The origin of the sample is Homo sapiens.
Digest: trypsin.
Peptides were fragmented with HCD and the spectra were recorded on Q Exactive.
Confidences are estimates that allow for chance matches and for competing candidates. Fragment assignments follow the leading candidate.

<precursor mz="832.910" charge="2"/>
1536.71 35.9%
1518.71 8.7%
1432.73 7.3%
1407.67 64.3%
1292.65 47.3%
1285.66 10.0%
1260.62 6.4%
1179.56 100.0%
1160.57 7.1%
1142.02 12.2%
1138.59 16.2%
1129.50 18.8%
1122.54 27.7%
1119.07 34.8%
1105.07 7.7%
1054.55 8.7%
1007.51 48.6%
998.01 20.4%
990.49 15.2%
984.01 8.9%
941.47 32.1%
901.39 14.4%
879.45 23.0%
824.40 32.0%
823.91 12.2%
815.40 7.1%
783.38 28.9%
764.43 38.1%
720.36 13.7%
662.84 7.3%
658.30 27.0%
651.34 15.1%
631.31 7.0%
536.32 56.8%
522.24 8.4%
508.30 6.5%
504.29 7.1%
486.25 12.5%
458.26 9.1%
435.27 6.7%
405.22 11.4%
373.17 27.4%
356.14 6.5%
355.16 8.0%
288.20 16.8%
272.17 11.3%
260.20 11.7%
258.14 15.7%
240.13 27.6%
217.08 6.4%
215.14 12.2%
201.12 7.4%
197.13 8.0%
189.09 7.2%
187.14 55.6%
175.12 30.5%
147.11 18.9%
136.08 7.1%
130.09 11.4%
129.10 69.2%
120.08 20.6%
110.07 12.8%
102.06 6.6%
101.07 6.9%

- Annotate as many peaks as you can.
  175.12 y1 +R, 288.20 y2 +L, 435.27 y3 +F, 536.32 y4 +T, 651.34 y5 +D, 764.43 y6 +L, 879.45 y7 +D, 1007.51 y8 +Q, 1122.54 y9 +D, 1179.56 y10 +G, 1292.65 y11 +L, 1407.67 y12 +D, 1536.71 y13 +E, 258.14 b2 +KE, 373.17 b3 +D, 486.25 b4 +L, 658.30 b6 +GD, 901.39 b8 +QD, 1129.50 b10 +LD, 990.49 y8-17, 1518.71 y13-18, 240.13 b2-18, 355.16 b3-18, 356.14 b3-17, 458.26 a4, 823.91 precursor-18(2+), 824.40 precursor-17(2+), 189.09 int DT-28, 217.08 int DT, 101.07 imm(Q), 102.06 imm(E), 120.08 imm(F)

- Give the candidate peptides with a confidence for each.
  KEDLGDQDLDTFLR, probability 99%

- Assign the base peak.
  The identity of the m/z 1179.56 peak is y10: the last 10 residues (GDQDLDTFLR), charge 1+.

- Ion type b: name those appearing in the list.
  b2, b3, b4, b6, b8 and b10.

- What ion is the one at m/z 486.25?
  m/z 486.25 is assigned as b4, that is, the first 4 residues (KEDL), charge 1+.

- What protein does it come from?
  GTPase IMAP family member 8 (GIMAP8, Q8ND71), residues 366 to 379.